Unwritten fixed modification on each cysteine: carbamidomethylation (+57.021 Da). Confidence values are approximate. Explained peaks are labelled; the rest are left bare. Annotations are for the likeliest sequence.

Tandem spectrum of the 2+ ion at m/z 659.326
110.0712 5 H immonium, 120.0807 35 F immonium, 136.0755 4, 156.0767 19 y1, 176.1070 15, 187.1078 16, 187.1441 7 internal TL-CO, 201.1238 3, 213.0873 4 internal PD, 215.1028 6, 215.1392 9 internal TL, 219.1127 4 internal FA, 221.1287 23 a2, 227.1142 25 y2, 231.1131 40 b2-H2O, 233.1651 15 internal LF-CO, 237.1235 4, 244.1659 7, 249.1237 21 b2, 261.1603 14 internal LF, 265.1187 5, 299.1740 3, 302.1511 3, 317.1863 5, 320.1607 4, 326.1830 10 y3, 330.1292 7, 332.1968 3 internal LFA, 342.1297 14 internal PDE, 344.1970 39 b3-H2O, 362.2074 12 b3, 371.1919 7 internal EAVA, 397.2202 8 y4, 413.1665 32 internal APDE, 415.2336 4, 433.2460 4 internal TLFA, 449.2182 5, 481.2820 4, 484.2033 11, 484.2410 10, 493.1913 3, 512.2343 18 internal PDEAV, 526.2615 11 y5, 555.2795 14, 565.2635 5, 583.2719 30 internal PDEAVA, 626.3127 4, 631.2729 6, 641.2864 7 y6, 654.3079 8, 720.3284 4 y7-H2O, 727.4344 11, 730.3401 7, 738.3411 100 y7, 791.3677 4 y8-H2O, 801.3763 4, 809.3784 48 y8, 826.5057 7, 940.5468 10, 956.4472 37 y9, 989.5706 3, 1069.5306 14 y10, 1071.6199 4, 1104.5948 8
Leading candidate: FTLFAPDEAVAH (0.99)
Modifications: none
Bond coverage: 10 of 11
Measured neutral mass: 1316.637 Da
Residues whose order the peaks leave open: F1-T2

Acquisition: The protease used was trypsin. Instrument of acquisition: Orbitrap Exploris 480.